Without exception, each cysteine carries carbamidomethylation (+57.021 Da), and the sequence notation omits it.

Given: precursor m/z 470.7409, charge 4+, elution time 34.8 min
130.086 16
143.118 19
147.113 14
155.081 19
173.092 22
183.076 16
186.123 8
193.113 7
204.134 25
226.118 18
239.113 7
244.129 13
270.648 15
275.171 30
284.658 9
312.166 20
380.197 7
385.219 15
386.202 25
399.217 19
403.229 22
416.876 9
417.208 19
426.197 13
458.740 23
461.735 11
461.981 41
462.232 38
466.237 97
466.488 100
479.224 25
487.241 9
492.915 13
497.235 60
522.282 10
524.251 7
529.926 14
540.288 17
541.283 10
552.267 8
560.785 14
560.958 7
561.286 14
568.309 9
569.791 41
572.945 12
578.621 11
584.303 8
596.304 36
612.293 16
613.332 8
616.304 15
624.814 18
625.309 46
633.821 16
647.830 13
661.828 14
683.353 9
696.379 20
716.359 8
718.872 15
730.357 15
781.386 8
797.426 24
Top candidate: EADKAVQGFHTGVHQAGK
Confidence: firm
Elemental formula: C81H126N26O26
Monoisotopic mass: 1878.9337 Da
Cleavages seen: 15 of 17
Organism: Homo sapiens
Stretches of unproven order: A2-D3, G12-V13
Assigned peaks:
* 130.086 = y1-NH3
* 147.113 = y1
* 173.092 = a2
* 183.076 = b2-H2O
* 186.123 = y2-H2O
* 204.134 = y2
* 239.113 = int. HT
* 244.129 = int. DK
* 270.648 = y5++
* 275.171 = y3
* 312.166 = y9+++
* 380.197 = y11+++
* 385.219 = y4-H2O
* 386.202 = y4-NH3
* 399.217 = y8++
* 403.229 = y4
* 426.197 = b4-H2O
* 458.740 = y9-H2O++
* 466.237 = precursor-H2O++++
* 466.488 = precursor-NH3++++
* 497.235 = b5-H2O
* 522.282 = y15+++
* 540.288 = y5
* 541.283 = y10++
* 560.785 = y11-H2O++
* 561.286 = y11-H2O++ isotope
* 569.791 = y11++
* 578.621 = b17+++
* 584.303 = y17+++
* 596.304 = b6-H2O
* 612.293 = b12-H2O++
* 624.814 = y12-H2O++
* 625.309 = y12-NH3++
* 633.821 = y12++
* 661.828 = b13-H2O++
* 683.353 = y13++
* 696.379 = y7
* 718.872 = y14++
* 730.357 = b14-H2O++
* 781.386 = b8-H2O
* 797.426 = y8

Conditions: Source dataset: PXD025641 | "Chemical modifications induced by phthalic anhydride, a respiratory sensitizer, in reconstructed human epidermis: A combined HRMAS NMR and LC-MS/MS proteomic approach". The analysed material came from Homo sapiens. Conditions of this sample: material: reconstructed human epidermis. Protein cleavage by trypsin. The experiment used Q Exactive HF as its mass spectrometer.